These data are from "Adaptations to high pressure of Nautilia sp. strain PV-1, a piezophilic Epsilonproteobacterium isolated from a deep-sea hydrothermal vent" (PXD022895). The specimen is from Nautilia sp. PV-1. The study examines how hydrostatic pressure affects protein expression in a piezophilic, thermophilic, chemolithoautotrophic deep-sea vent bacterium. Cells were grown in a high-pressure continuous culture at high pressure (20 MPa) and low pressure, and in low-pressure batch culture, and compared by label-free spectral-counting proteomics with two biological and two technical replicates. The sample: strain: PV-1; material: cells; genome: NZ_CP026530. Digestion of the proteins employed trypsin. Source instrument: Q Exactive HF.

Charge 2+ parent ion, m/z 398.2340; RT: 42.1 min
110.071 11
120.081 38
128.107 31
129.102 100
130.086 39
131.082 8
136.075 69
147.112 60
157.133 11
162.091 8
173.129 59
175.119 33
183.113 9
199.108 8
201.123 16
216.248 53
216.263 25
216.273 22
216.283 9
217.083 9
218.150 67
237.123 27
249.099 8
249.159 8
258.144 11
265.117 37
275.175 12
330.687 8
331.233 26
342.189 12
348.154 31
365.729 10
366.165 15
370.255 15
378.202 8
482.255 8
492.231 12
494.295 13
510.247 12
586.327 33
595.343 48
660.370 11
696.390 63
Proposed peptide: VTTYIAK 99%
PTMs: none
Molecular formula: C37H62N8O11
Theoretical neutral mass: 794.4538 Da
Matched intensity: 62%
Backbone bonds with an ion: 6 of 6
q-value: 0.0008
From protein: glutamate synthase (NADPH) (NAMH_1569, B9L6G9)
Protein positions: 944-950
Neutral mass: 794.453 Da
Fragment matches:
129.102  y1-H2O
130.086  y1-NH3
136.075  immonium Y
147.112  y1
173.129  a2
183.113  b2-H2O
201.123  b2
218.150  y2
237.123  internal TY-CO
265.117  internal TY
331.233  y3
348.154  internal TTY-H2O
366.165  internal TTY
378.202  internal TYI
494.295  y4
595.343  y5
696.390  y6